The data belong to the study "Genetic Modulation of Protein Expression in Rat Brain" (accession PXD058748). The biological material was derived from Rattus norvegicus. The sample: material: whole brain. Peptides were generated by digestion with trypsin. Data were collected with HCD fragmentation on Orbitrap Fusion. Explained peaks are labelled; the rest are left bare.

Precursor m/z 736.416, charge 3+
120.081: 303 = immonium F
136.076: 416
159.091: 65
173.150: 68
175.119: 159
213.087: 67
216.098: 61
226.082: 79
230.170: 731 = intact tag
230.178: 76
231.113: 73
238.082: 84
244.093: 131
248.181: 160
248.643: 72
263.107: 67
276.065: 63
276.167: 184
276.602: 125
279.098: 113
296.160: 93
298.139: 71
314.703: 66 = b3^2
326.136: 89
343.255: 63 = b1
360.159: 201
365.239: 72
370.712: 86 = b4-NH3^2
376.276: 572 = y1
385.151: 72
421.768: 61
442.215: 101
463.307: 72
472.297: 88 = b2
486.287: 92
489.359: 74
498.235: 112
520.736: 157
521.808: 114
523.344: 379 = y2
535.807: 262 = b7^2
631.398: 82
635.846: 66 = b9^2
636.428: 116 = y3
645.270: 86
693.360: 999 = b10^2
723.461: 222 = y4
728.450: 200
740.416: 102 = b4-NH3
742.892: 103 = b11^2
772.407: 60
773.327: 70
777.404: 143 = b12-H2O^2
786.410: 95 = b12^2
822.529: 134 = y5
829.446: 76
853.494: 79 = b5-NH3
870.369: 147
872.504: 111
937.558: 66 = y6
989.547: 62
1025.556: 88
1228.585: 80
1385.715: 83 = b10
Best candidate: (+229.16)-IERELAEAEDVSIFK(+229.16) (prob. 0.99)
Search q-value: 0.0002; Residues the ladder does not order: E4-E7, A8-E9